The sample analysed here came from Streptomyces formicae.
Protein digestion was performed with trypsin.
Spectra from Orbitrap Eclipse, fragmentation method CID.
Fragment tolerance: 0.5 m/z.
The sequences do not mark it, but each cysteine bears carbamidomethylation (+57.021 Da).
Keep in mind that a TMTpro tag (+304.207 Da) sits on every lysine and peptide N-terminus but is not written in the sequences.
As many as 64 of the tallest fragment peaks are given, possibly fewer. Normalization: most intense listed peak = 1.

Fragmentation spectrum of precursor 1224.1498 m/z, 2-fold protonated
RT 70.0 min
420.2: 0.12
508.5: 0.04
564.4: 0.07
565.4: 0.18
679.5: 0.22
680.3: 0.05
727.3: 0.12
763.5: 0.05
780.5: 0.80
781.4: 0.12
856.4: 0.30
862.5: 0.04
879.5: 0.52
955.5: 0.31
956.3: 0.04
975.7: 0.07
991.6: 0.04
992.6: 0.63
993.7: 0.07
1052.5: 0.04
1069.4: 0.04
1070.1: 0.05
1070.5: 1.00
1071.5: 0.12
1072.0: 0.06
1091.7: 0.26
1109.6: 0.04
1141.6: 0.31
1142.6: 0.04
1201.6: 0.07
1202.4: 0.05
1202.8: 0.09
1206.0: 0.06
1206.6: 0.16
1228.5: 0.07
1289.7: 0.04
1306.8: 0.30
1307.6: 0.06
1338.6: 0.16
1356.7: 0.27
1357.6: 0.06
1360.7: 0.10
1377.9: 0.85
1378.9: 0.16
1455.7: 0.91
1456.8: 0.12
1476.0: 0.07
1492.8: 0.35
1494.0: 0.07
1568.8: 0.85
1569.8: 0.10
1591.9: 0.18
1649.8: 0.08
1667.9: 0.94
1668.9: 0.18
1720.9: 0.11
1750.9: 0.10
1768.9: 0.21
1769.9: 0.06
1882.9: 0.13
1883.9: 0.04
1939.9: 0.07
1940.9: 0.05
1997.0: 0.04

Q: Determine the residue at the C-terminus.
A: Lysine, symbol K.

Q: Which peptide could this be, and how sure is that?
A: DSGYEVDASQVLVTNGGK
How sure: confident

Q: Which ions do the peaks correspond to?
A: 508.5 y2, 565.4 y3, 679.5 y4, 780.5 y5, 879.5 y6, 992.6 y7, 1091.7 y8, 1306.8 y10, 1377.9 y11, 1492.8 y12, 1591.9 y13, 1720.9 y14, 420.2 b1, 564.4 b3, 727.3 b4, 856.4 b5, 955.5 b6, 1070.5 b7, 1141.6 b8, 1228.5 b9, 1356.7 b10, 1455.7 b11, 1568.8 b12, 1667.9 b13, 1768.9 b14, 1882.9 b15, 1939.9 b16, 1997.0 b17, 763.5 y5-NH3, 862.5 y6-NH3, 975.7 y7-NH3, 1202.8 y9-NH3, 1289.7 y10-NH3, 1360.7 y11-NH3, 1052.5 b7-H2O, 1338.6 b10-H2O, 1649.8 b13-H2O, 1750.9 b14-H2O, 680.3 y4 iso1, 781.4 y5 iso1, 956.3 b6 iso1, 993.7 y7 iso1, 1071.5 b7 iso1, 1142.6 b8 iso1, 1307.6 y10 iso1, 1357.6 b10 iso1, 1378.9 y11 iso1, 1456.8 b11 iso1, 1494.0 y12 iso1, 1569.8 b12 iso1, 1668.9 b13 iso1, 1769.9 b14 iso1, 1940.9 b16 iso1

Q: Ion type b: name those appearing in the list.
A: b1, b3, b4, b5, b6, b7, b8, b9, b10, b11, b12, b13, b14, b15, b16 and b17.